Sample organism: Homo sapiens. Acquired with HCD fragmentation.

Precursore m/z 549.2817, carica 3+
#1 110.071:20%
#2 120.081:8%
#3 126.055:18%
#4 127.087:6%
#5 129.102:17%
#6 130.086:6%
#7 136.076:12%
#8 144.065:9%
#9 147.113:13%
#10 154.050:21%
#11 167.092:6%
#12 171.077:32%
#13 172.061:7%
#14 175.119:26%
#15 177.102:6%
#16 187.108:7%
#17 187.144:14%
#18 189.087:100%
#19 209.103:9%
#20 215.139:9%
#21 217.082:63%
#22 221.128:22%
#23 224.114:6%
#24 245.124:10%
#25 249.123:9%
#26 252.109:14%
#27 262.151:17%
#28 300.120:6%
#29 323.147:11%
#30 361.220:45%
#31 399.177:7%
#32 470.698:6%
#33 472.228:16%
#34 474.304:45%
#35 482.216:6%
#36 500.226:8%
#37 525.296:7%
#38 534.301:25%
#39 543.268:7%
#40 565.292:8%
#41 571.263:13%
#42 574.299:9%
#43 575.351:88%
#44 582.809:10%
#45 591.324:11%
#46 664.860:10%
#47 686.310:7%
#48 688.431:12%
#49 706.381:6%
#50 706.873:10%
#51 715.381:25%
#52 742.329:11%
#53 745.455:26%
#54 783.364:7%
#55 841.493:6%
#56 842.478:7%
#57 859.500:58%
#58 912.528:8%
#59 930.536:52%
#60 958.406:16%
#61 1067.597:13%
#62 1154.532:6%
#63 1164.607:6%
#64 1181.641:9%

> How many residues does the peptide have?
A total of 15 residues.

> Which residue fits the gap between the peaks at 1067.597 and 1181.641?
The gap is 114.044, which matches asparagine (N), residue mass 114.043.

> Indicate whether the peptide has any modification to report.
No reportable modification.

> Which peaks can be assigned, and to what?
110.07 -> imm H, 120.08 -> imm F, 175.12 -> y1, 187.11 -> int(VS), 187.14 -> int(LT-CO), 189.09 -> a2, 209.10 -> int(HA), 215.14 -> int(LT), 217.08 -> b2, 221.13 -> int(TF-CO), 224.11 -> int(NH-CO), 245.12 -> y2-NH3, 249.12 -> int(TF), 252.11 -> int(NH), 262.15 -> y2, 300.12 -> b3-H2O, 323.15 -> int(NHA), 361.22 -> y3, 399.18 -> int(FNH), 470.70 -> b9-H2O++, 474.30 -> y4, 500.23 -> int(TFNH), 525.30 -> y10-H2O++, 534.30 -> y10++, 575.35 -> y5, 582.81 -> y11-NH3++, 591.32 -> y11++, 664.86 -> y12++, 688.43 -> y6, 706.38 -> y13-H2O++, 706.87 -> y13-NH3++, 715.38 -> y13++, 745.46 -> y7, 841.49 -> y8-H2O, 842.48 -> y8-NH3, 859.50 -> y8, 912.53 -> y9-H2O, 930.54 -> y9, 958.41 -> b9, 1067.60 -> y10, 1154.53 -> b11-H2O, 1164.61 -> y11-NH3, 1181.64 -> y11

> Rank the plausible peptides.
SETFNHANGLTLVSR
Confidence in the match: 0.99

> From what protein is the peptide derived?
Serine/threonine-protein phosphatase 2A catalytic subunit alpha isoform (PPP2CA, P67775), residues 225 to 239; it is shared, with other genes numbering 1.

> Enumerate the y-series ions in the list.
y1, y2, y3, y4, y5, y6, y7, y8, y9, y10, y11, y12 and y13.

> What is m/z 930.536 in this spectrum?
m/z 930.536 is identified as y9, representing the last 9 residues (ANGLTLVSR), charge 1+.

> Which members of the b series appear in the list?
b2 and b9.